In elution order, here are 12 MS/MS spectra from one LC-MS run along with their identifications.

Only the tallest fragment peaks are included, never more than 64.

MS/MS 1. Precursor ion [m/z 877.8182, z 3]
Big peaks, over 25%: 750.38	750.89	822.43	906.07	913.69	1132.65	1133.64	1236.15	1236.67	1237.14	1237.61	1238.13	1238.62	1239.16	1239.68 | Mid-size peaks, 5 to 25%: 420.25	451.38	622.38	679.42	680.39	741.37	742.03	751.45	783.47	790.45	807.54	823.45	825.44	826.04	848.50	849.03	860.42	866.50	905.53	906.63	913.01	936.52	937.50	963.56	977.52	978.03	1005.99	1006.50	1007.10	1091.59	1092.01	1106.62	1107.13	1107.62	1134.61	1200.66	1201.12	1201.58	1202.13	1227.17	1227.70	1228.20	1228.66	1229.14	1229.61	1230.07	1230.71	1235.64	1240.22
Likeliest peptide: [TMTpro]-DSLSDTGSK[TMTpro]PVEQGGNK[TMTpro]
Conf.: 99%
Could also be: none
Calculated mass: 2630.4333 Da | Mass error: -0.2 ppm | From protein: Secreted protein (KY5_3131c, A0A291Q8X8)
Peaks accounted for:
ion	m/z
b1+	420.25
y1+	451.38
y3+	622.38
y4+	679.42
y4+ 13C	680.39
b9-H2O++	741.37
b9++	750.89
y5+	807.54
b5+	822.43
b5+ 13C	823.45
b11++	848.50
y12++ or b6-H2O+	905.53
b12++	913.01
y6+	936.52
y6+ 13C	937.50
b13++	977.52
y14++	1006.50
y16++	1106.62
y8+	1132.65
y8+ 13C	1133.64

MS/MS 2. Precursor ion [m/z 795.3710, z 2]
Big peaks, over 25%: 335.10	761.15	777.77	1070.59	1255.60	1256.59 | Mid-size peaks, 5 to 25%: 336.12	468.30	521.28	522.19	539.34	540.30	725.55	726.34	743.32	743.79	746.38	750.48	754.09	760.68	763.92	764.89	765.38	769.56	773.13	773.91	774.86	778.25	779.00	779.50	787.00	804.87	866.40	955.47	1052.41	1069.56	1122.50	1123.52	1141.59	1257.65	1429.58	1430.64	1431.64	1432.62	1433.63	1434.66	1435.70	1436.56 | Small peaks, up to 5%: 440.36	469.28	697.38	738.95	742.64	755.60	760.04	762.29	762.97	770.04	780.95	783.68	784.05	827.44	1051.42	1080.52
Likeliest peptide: [TMTpro]-YAWTGADADC[Carbamidomethyl]R
Conf.: 99%
Could also be: none
Calculated mass: 1588.7265 Da | Mass error: +0.6 ppm | From protein: N-formylglutamate deformylase [alternative form] (KY5_3257c, A0A291Q9X1)
Peaks accounted for:
ion	m/z
y2+	335.10
a1+	440.36
b1+	468.30
b1+ 13C	469.28
y4+ or b2-H2O+	521.28
b2+	539.34
b2+ 13C	540.30
a3+	697.38
b3+	725.55
y7-H2O+	746.38
y9+	1051.42
b7+	1069.56
b9+	1255.60

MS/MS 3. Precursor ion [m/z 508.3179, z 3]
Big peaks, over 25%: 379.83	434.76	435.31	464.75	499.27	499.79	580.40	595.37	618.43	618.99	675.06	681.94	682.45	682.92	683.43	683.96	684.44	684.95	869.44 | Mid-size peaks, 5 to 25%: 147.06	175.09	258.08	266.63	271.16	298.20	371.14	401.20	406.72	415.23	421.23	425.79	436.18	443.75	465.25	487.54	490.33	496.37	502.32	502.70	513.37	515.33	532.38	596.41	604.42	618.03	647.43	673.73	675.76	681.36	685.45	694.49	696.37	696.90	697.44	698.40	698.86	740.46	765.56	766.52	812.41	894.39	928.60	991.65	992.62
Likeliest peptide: [TMTpro]-ARPEAVPPLLR
Conf.: 99%
Could also be: none
Calculated mass: 1521.9316 Da | Mass error: +0.2 ppm | From protein: Malonyl CoA-acyl carrier protein transacylase (KY5_7338, A0A291QLG2)
Peaks accounted for:
ion	m/z
y1+	175.09
b2++	266.63
y2-NH3+	271.16
y5++	298.20
b4++	379.83
y3+	401.20
b5++	415.23
b6++	464.75
y9-H2O++	487.54
y9++	496.37
prec-H2O+++	502.32
b7++	513.37
b2-NH3+	515.33
b2+	532.38
y5+	595.37
y5+ 13C	596.41
b9++	618.43
b10++	675.06
y6+	694.49
b4-H2O+	740.46
y7+	765.56
y7+ 13C	766.52
b5-NH3+	812.41
y8+	894.39
b6+	928.60
y9+	991.65
y9+ 13C	992.62

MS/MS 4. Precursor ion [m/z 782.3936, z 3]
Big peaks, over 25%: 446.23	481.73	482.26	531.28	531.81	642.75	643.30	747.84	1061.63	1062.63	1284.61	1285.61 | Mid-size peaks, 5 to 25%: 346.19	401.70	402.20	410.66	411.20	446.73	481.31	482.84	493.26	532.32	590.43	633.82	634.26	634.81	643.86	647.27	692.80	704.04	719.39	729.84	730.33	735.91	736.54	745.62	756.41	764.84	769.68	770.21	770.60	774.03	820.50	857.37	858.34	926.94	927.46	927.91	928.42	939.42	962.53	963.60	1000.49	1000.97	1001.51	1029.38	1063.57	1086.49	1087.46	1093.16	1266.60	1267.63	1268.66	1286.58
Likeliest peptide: [TMTpro]-AVDTEAAVPTGTASNYFGNR
Conf.: 99%
Could also be: none
Calculated mass: 2344.1620 Da | Mass error: -1.3 ppm | From protein: Transcriptional regulator, TetR family (KY5_1568c, A0A291Q509)
Peaks accounted for:
ion	m/z
y3+	346.19
b6++	446.23
b7++	481.73
y4+	493.26
b8++	531.28
b3+	590.43
y12-H2O++	633.82
y12++	642.75
y13++	692.80
b13-H2O++	735.91
y6+	770.21
b5+	820.50
y7+	857.37
y7+ 13C	858.34
b16++ or y18-H2O++	926.94
b7+	962.53
b7+ 13C	963.60
b17++	1000.97
y9+ or b18++	1029.38
b8+	1061.63
b8+ 13C	1062.63
y10+	1086.49
y10+ 13C	1087.46
y12-NH3+	1267.63
y12-NH3+ 13C	1268.66
y12+	1284.61
y12+ 13C	1285.61

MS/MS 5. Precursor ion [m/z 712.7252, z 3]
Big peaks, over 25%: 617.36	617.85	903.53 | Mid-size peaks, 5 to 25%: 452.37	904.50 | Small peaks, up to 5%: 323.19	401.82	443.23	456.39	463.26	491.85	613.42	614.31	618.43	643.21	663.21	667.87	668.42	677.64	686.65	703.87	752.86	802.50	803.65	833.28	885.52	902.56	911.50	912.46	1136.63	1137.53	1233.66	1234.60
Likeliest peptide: [TMTpro]-SAPELTPPQPSLPEAAAR
Conf.: 90%
Could also be: none
Calculated mass: 2135.1547 Da | Mass error: -0.4 ppm | From protein: Terpene synthase (KY5_0684, A0A291Q279)
Peaks accounted for:
ion	m/z
b6++	452.37
b2+	463.26
b9++	613.42
y6+	614.31
y12++	617.36
y13++	667.87
b5+	802.50
b5+ 13C	803.65
b6+	903.53
b6+ 13C	904.50
y9+	911.50
y9+ 13C	912.46
y11+	1136.63
y11+ 13C	1137.53
y12+	1233.66
y12+ 13C	1234.60

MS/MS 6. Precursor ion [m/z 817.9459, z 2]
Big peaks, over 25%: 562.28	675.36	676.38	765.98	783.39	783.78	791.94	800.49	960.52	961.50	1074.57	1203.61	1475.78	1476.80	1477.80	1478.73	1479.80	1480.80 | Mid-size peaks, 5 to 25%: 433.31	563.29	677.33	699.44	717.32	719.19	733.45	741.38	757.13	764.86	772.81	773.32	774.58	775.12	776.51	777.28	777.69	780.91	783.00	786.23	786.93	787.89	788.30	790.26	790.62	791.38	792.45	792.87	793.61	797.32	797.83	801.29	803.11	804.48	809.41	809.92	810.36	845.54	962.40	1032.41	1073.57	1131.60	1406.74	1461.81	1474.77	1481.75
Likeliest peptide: [TMTpro]-QELGIDAVC[Carbamidomethyl]AVR
Conf.: 90%
Could also be: none
Calculated mass: 1633.8782 Da | Mass error: -0.6 ppm | From protein: Methionine ABC transporter ATP-binding protein (KY5_2039c, A0A291Q6F2)
Peaks accounted for:
ion	m/z
b1+	433.31
b2+	562.28
b2+ 13C	563.29
y6+ or b3+	675.36
y7-NH3+	773.32
y7+	790.26
prec-NH3++	809.92
b5+	845.54
y9+	960.52
y10+	1073.57

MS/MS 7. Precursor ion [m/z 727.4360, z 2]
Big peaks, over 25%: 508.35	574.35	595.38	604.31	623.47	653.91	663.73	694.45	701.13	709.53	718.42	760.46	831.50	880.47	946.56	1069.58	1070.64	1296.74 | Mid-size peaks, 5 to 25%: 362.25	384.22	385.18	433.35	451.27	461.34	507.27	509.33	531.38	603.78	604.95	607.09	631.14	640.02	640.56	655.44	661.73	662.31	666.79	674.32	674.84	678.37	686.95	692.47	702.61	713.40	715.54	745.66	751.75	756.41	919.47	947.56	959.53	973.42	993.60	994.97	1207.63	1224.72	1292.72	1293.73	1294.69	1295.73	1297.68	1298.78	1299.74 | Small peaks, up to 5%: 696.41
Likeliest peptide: [TMTpro]-GVLWADGK[TMTpro]
Conf.: 99%
Could also be: none
Calculated mass: 1452.8586 Da | Mass error: -0.8 ppm | From protein: peptidylprolyl isomerase (KY5_1441c, A0A291Q428)
Peaks accounted for:
ion	m/z
b1+	362.25
y1+	451.27
b2+	461.34
y2+	508.35
y2+ 13C	509.33
b3+	574.35
y3+	623.47
y4+	694.45
prec-H2O++	718.42
b4+	760.46
b5+	831.50
y5+	880.47
b6+	946.56
b6+ 13C	947.56
y6+	993.60

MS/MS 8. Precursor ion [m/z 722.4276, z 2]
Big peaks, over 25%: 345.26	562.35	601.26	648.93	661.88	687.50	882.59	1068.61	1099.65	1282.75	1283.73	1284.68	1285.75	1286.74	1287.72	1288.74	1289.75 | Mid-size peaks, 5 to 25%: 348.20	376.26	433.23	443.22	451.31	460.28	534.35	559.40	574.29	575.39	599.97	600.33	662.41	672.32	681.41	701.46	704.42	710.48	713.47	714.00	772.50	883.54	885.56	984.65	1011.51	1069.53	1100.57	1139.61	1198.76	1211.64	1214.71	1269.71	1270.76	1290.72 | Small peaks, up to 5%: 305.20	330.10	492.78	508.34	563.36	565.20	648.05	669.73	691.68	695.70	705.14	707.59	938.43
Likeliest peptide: [TMTpro]-AGEPLLVDVAR
Conf.: 99%
Could also be: none
Calculated mass: 1442.8418 Da | Mass error: -0.8 ppm | From protein: Protein-disulfide isomerase (KY5_1329, A0A291Q4B7)
Peaks accounted for:
ion	m/z
y3+	345.26
a1+	348.20
b1+	376.26
b2+	433.23
y4-NH3+	443.22
y4+	460.28
a3+	534.35
y5+	559.40
b3+	562.35
b3+ 13C	563.36
y6+	672.32
prec-H2O++	713.47
b5+	772.50
y8+	882.59
y8+ 13C	883.54
b6+	885.56
b7+	984.65
y9+	1011.51
y10+	1068.61
y10+ 13C	1069.53
b8+	1099.65
b8+ 13C	1100.57
b9+	1198.76
b10+	1269.71
b10+ 13C	1270.76

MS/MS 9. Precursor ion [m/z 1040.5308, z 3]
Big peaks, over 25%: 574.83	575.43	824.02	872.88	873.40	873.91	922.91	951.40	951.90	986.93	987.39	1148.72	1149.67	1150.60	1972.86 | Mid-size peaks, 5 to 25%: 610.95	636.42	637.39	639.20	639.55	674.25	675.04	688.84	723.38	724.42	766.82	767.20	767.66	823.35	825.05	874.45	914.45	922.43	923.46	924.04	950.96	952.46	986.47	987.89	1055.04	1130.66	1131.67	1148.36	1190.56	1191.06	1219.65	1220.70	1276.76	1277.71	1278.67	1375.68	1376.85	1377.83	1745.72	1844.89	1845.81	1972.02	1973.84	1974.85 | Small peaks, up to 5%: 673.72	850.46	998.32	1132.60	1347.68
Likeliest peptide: [TMTpro]-ASDDFNGDGYADLVVGAPGGTISGQK[TMTpro]
Conf.: 90%
Could also be: none
Calculated mass: 3118.5704 Da | Mass error: +0.0 ppm | From protein: Putative integrin-like protein (KY5_0217c, A0A291Q161)
Peaks accounted for:
ion	m/z
y9++	574.83
y3+	636.42
y11++	639.20
y4+	723.38
y4+ 13C	724.42
b12++	766.82
b13++	823.35
b14++	872.88
b15++	922.91
b16++	951.40
b17++	986.93
y9-H2O+	1130.66
y9+	1148.72
y9+ 13C	1149.67
b22-H2O++ or b22-NH3++	1190.56
y10+	1219.65
y10+ 13C	1220.70
y11+	1276.76
y12+	1375.68
y12+ 13C	1376.85
b17+	1972.02

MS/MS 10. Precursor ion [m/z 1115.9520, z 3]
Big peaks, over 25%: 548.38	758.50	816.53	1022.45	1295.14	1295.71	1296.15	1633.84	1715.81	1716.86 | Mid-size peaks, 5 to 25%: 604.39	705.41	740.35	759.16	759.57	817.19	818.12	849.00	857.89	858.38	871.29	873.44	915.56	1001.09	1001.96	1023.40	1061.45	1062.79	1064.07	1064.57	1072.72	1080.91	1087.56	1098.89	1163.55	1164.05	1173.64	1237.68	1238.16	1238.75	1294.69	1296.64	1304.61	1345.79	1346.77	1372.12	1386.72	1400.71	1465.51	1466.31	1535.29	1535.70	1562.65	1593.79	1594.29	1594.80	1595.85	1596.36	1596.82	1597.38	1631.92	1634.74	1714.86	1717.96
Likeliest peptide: [TMTpro]-LSVTPIEEGDLEQPPVVHLDDPLPK[TMTpro]
Conf.: 90%
Could also be: none
Calculated mass: 3344.8365 Da | Mass error: -0.7 ppm | From protein: ABC-type quaternary amine transporter (KY5_4461c, A0A291QCP8)
Peaks accounted for:
ion	m/z
y2+	548.38
b3+	604.39
b4+	705.41
y4+	758.50
y20+++	849.00
b13++	858.38
y5+	873.44
b6+	915.56
y15++	1001.09
y17++	1087.56
b8+	1173.64
y8+	1238.75
b21++	1295.14
b10+	1345.79
y22++	1372.12
b13+	1715.81
b13+ 13C	1716.86

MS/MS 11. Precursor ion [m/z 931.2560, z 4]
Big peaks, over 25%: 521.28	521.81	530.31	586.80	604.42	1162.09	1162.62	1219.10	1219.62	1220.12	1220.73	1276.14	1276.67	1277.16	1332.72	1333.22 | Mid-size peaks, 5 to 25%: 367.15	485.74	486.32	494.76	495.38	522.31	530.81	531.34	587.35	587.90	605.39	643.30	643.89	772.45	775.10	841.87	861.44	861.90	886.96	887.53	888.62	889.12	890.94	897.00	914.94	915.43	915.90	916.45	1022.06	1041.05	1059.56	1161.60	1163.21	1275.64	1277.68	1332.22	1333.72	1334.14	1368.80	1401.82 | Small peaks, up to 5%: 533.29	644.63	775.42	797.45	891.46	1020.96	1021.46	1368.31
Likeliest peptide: [TMTpro]-DLAPADTALLDPALVLGFVTEEGGPTSHSAILAR
Conf.: 90%
Could also be: none
Calculated mass: 3720.9899 Da | Mass error: +1.3 ppm
Peaks accounted for:
ion	m/z
b7++	494.76
b8++	530.31
b2+	533.29
b3+	604.42
b3+ 13C	605.39
b5+	772.45
y23+++	775.10
b6+	887.53
y26+++	888.62
y18++	915.43
y20++	1020.96
b8+	1059.56
y23++	1162.09
y24++	1219.62
y25++	1276.14
y26++	1332.72

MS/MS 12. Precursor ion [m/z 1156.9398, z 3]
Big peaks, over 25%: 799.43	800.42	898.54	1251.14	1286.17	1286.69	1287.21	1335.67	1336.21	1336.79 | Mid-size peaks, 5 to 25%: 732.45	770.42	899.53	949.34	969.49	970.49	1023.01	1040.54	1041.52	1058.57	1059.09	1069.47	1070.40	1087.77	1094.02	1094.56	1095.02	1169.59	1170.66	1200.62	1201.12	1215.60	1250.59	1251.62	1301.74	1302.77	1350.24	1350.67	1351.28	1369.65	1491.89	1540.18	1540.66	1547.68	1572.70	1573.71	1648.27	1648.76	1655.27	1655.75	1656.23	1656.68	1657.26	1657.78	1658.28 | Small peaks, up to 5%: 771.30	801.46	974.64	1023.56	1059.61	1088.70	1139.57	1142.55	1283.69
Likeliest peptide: [TMTpro]-LDEALGALDVTLDDADLAAIEAAVPADAAAGAR
Conf.: 90%
Could also be: none
Calculated mass: 3467.7956 Da | Mass error: +0.6 ppm | From protein: Aldo-keto reductase (KY5_2601, A0A291Q7E4)
Peaks accounted for:
ion	m/z
y9+	799.43
y9+ 13C	800.42
y10+	898.54
y10+ 13C	899.53
y11+	969.49
b7+	974.64
b17++	1023.01
y12+	1040.54
y12+ 13C	1041.52
b18++	1058.57
b8+	1087.77
b8+ 13C	1088.70
b19++	1094.56
y13+	1169.59
y13+ 13C	1170.66
b21++	1215.60
b22++	1251.14
b23++	1286.17
b10+	1301.74
b10+ 13C	1302.77
b24++	1335.67
y15-NH3+	1336.79
b32++	1648.27

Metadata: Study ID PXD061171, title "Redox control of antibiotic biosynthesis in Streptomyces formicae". Sample from Streptomyces formicae. Experimental condition: material: whole-cell biomass; medium: SFM agar; time: 5 days growth. The sample was digested using trypsin. Measured on Orbitrap Eclipse (CID). MS2 resolution: low (0.5 m/z tolerance).